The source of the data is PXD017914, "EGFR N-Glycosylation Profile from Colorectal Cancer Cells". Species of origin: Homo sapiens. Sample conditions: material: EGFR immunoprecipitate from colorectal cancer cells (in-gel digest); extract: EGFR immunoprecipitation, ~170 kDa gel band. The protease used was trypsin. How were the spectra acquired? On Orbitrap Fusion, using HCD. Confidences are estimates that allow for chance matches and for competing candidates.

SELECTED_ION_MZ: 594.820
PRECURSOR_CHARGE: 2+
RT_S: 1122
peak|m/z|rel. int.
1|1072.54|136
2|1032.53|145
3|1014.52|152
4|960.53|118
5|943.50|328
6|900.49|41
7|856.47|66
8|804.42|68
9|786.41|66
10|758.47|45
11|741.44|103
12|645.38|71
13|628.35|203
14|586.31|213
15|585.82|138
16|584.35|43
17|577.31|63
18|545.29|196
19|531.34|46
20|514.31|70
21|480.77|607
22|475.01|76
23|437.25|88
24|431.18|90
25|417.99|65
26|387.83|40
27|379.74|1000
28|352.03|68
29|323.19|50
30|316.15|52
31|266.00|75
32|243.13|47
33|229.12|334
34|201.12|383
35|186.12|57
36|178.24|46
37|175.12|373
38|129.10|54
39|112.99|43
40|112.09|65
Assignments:
m/z 112.09: immonium R-NH3
m/z 175.12: y1
m/z 201.12: a2
m/z 229.12: b2
m/z 316.15: b3
m/z 323.19: y5^2
m/z 379.74: y6^2
m/z 431.18: b4
m/z 437.25: y7^2
m/z 480.77: y8^2
m/z 514.31: y4-NH3
m/z 531.34: y4
m/z 545.29: y9^2
m/z 585.82: precursor-H2O^2
m/z 628.35: y5-NH3
m/z 645.38: y5
m/z 741.44: y6-NH3
m/z 758.47: y6
m/z 856.47: y7-NH3
m/z 943.50: y8-NH3
m/z 960.53: y8
m/z 1014.52: b9
m/z 1072.54: y9-NH3
Best candidate: VESDINSIRR (confidence 0.50) / VESDINSLRR (confidence 0.50)
I/L variants: identical fragment masses.
Observed mass: 1187.625 Da